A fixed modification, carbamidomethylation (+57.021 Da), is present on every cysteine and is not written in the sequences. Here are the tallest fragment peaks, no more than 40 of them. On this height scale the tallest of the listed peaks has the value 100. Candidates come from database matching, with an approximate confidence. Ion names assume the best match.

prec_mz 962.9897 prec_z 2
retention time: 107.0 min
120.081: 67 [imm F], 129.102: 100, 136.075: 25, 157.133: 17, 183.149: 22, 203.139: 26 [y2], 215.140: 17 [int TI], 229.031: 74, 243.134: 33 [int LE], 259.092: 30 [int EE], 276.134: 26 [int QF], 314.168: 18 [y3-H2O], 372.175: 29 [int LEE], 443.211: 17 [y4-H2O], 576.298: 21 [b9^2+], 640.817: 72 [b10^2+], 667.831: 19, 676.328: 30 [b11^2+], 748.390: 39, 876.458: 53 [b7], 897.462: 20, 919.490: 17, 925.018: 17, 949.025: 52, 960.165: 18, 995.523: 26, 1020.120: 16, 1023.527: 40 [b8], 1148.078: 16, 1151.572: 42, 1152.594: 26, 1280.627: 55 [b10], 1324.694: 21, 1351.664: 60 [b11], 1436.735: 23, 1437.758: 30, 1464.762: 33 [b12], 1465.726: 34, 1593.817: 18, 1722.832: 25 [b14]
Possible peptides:
1. RTITFEQFQEALEELA: almost certain
PTMs: none
Molecular formula: C86H133N21O29
Calculated mass: 1923.9578 Da
Precursor mass error: +3.7 ppm
Share of listed intensity explained: 49%
Backbone bonds with an ion: 7 of 15
Source protein: Tubulin polymerization-promoting protein (TPPP, O94811)
Residues: 109-124
Species: Homo sapiens
Observed mass: 1923.965 Da

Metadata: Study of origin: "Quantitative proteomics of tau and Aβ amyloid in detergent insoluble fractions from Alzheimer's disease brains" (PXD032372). Source species: Homo sapiens. The sample: material: frontal cortex; clinical group: Alzheimer's disease. The digestion used Lys-N. The mass spectrometer used was Orbitrap Eclipse, with HCD as the fragmentation method.